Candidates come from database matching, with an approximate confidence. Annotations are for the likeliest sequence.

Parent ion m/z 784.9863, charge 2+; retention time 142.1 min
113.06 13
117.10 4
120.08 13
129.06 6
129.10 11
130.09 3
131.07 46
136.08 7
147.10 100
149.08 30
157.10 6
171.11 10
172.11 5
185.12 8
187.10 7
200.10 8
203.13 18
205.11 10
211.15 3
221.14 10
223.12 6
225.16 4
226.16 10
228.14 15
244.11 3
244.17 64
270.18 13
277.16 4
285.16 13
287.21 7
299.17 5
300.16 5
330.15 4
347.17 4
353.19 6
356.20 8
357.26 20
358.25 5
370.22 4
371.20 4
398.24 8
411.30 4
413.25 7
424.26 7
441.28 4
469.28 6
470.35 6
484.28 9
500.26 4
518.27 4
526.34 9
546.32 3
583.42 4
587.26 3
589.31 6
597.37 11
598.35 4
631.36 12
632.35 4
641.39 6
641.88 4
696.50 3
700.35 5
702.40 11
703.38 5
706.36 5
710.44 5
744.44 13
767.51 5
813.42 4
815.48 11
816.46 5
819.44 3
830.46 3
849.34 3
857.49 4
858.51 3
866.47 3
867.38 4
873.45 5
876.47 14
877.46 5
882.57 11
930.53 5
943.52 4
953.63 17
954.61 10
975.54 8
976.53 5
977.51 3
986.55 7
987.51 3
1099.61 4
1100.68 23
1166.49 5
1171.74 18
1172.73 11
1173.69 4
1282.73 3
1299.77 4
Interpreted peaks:
244.17 → y2+ +PK
357.26 → y3+ +I
470.35 → y4+ +I
583.42 → y5+ +L
696.50 → y6+ +L
882.57 → y8+ +DA
953.63 → y9+ +A
1100.68 → y10+ +F
1171.74 → y11+ +A
1299.77 → y12+ +Q
171.11 → b2+ +LG
270.18 → b3+ +V
398.24 → b4+ +Q
469.28 → b5+ +A
873.45 → b9+
986.55 → b10+ +L
1099.61 → b11+ +L
129.10 → y1-H2O+
130.09 → y1-NH3+
1282.73 → y12-NH3+
641.39 → y12-H2O++
641.88 → y12-NH3++
441.28 → a5+
285.16 → internal-GVQ
299.17 → internal-VQA
300.16 → internal-DAL
347.17 → internal-QAF
356.20 → internal-GVQA
371.20 → internal-ADAL
411.30 → internal-ALLI
120.08 → immonium F
Sequence: LGVQAFADALLIIPK
Assignment confidence: 99%
Formula: C75H125N17O19
Theoretical neutral mass: 1567.9338 Da
Error: +15.5 ppm
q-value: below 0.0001
Precursor neutral mass: 1567.958 Da

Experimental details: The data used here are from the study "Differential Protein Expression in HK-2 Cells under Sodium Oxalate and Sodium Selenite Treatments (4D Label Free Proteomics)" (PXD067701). The material is from Homo sapiens. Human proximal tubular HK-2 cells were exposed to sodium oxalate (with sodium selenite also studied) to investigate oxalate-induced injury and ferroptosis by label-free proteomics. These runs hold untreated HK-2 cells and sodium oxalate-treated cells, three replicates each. Conditions of this sample: strain: HK-2; material: cells. The digest was prepared with trypsin. Instrument: Q Exactive; fragmentation: HCD.